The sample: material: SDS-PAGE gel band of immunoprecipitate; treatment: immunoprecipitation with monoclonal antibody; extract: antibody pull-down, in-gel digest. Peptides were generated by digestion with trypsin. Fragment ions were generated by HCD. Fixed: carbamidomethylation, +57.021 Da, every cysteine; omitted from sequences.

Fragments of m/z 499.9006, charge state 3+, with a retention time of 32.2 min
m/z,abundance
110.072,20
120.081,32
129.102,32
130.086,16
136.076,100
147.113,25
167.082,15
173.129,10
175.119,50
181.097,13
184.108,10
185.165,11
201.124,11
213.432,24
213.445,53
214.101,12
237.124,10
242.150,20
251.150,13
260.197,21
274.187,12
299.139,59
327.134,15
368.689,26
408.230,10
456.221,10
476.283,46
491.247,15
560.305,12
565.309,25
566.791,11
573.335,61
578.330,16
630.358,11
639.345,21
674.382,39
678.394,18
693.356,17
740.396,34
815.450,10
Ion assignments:
- y1, 147.11
- y5, 578.33
- y6, 693.36
- y1-H2O, 129.10
- y1-NH3, 130.09
- b2-CH4SO, 181.10
- imm(F), 120.08
What it could be:
* M(+15.99)PTTQETDGFQVK (90%)
Mods: oxidation on M1; Calculated monoisotopic mass: 1496.6817 Da; Mass error: -1.2 ppm; Bonds covered: 3 of 12; Observed mass: 1496.680 Da